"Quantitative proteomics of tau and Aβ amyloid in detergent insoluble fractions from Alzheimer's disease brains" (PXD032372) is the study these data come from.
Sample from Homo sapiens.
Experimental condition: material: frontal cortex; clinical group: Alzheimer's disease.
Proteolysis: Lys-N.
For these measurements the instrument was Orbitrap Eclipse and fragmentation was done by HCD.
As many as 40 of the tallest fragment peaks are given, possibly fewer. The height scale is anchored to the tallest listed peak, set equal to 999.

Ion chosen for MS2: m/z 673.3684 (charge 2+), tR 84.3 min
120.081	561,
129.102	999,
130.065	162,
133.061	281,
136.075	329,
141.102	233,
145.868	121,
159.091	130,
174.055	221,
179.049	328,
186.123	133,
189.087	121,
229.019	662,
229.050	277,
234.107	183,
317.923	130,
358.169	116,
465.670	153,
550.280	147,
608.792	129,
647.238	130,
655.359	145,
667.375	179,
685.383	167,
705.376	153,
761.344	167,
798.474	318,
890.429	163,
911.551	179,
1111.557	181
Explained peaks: y1 +N 133.061, y2 +T 234.107, b1 +(+57.02)-K 186.123, b3 +GD 358.169, b6 +ILT 685.383, b7 +L 798.474, b8 +L 911.551, b6-18 667.375
Match: (+57.02)-KGDILTLLNSTN [55%] or KGD(+57.02)ILTLLNSTN [20%] or K(+57.02)GDILTLLNSTN [10%]
Protein: Spectrin alpha chain, non-erythrocytic 1 (SPTAN1, Q13813)
Protein positions: 990-1001
Observed mass: 1344.722 Da